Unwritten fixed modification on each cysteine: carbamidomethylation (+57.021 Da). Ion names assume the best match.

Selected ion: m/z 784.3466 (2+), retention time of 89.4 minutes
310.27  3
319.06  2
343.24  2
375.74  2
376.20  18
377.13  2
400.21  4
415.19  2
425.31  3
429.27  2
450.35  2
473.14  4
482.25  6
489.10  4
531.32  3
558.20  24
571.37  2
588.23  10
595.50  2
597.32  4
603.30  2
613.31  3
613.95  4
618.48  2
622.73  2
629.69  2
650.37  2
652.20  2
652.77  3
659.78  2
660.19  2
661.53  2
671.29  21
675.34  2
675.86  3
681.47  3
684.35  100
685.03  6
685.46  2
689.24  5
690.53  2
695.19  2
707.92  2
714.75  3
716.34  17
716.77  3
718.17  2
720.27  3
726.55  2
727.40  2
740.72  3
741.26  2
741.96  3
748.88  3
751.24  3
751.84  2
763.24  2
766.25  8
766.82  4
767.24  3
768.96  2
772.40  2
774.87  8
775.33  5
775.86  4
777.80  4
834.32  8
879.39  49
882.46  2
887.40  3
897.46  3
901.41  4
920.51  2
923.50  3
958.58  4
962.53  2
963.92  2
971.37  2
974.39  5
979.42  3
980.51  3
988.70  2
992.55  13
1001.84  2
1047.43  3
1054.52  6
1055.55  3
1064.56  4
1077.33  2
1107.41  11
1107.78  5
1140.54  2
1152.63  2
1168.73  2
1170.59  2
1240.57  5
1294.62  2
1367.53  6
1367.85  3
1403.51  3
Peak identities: 310.27: y2; 473.14: y3; 588.23: y4; 716.34: y5; 879.39: y6; 992.55: y7; 1107.41: y8; 1367.53: y10; 684.35: y10²⁺; 689.24: b6; 974.39: y7-H2O; 558.20: b5-H2O; 671.29: b6-H2O; 834.32: b7-H2O; 1077.33: b9-H2O; 1240.57: b10-H2O; 1403.51: b11-H2O
Proposed peptide: EAPYDLYQDYYK, probability 99%
PTMs: none | Elemental formula: C74H98N14O24 | Theoretical neutral mass: 1566.6878 Da | Mass error: -5.9 ppm | Matched intensity: 52% | Measured neutral mass: 1566.679 Da | Residues the ladder does not order: E1-A2, P3-Y4, Y11-K12

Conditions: Sample source (organism): Prymnesium parvum. Sample details: strain: 12B1; material: lyophilized cell pellet; extract: tryptic peptides (urea/SDS lysate). The sample was digested using trypsin. MS/MS on Orbitrap Fusion, fragmentation by CID. Low-resolution MS/MS; allow 0.5 m/z on fragment masses.